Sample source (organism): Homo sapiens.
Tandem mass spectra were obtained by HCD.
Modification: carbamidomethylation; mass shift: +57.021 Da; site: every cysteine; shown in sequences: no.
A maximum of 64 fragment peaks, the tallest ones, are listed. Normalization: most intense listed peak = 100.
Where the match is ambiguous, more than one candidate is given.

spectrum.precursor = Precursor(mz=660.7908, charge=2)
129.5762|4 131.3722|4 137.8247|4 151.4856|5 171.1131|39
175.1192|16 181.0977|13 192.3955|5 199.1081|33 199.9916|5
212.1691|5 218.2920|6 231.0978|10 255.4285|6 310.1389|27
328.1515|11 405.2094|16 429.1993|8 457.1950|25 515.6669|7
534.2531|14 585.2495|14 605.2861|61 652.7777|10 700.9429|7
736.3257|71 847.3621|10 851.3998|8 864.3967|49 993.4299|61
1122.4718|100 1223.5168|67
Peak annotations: {"y1": 175.1192, "y3": 405.2094, "y4": 534.2531, "y5": 605.2861, "y6": 736.3257, "y7": 864.3967, "y8": 993.4299, "y9": 1122.4718, "y10": 1223.5168, "b2": 199.1081, "b3": 328.1515, "b4": 457.1950, "b5": 585.2495, "y7-NH3": 847.3621, "b2-H2O": 181.0977, "b3-H2O": 310.1389, "a2": 171.1131, "a4": 429.1993, "TE internal": 231.0978}
Matches:
1) PTEEQMAETER 0.99
Elemental formula: C52H85N15O23S; Theoretical neutral mass: 1319.5663 Da; Precursor error: +0.5 ppm; Matched intensity: 90%; Cleavages seen: 9 of 10; Organism: Homo sapiens; Precursor neutral mass: 1319.567 Da